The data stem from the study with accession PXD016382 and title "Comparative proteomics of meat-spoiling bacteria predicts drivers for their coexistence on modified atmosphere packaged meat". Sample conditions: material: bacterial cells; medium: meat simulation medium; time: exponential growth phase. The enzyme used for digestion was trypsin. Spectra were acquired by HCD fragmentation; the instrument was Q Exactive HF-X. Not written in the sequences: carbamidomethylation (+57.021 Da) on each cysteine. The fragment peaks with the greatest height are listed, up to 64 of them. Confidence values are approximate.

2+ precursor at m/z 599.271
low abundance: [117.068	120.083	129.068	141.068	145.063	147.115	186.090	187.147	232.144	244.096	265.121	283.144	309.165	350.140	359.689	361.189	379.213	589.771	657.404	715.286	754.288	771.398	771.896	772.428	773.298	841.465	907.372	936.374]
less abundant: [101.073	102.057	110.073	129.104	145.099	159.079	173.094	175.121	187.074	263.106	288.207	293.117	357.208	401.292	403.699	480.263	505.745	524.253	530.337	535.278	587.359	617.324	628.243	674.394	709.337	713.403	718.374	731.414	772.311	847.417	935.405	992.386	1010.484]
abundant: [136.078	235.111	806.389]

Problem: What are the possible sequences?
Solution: DFEPGQYEGR, secure

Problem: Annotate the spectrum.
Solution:
y1: 175.12
y2: 232.14
y3: 361.19
y4: 524.25
y6: 709.34
y7: 806.39
y7++: 403.70
b2: 263.11
a2: 235.11
int. EG-CO: 159.08
int. GQ: 186.09
int. EG: 187.07
int. YE-CO: 265.12
int. PGQ: 283.14
int. YE: 293.12
int. YEG: 350.14
imm. Q: 101.07
imm. E: 102.06
imm. F: 120.08
imm. Y: 136.08

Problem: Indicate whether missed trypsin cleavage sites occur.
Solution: None.